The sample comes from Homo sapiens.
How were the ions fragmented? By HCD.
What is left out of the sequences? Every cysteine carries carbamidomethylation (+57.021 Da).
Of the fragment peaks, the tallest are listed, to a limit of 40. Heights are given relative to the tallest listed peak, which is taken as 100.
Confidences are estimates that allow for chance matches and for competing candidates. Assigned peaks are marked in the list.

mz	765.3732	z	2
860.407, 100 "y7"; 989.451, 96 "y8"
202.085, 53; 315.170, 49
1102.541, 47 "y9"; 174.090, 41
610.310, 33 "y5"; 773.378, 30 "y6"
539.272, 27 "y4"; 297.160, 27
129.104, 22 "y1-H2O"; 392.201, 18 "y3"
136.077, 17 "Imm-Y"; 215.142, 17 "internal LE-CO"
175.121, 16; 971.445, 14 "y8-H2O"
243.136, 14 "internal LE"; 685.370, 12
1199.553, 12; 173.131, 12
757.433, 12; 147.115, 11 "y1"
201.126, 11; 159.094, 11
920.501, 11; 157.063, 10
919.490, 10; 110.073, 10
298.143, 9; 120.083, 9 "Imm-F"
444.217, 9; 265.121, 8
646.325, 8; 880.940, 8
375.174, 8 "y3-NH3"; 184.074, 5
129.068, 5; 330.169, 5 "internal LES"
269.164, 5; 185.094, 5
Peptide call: (carb)-AKNALESYAFNMK
Reliability: 85%
Molecular formula: C67H104N18O21S | Calculated monoisotopic mass: 1528.7344 Da | Precursor mass error: -1.7 ppm | Observed mass: 1528.732 Da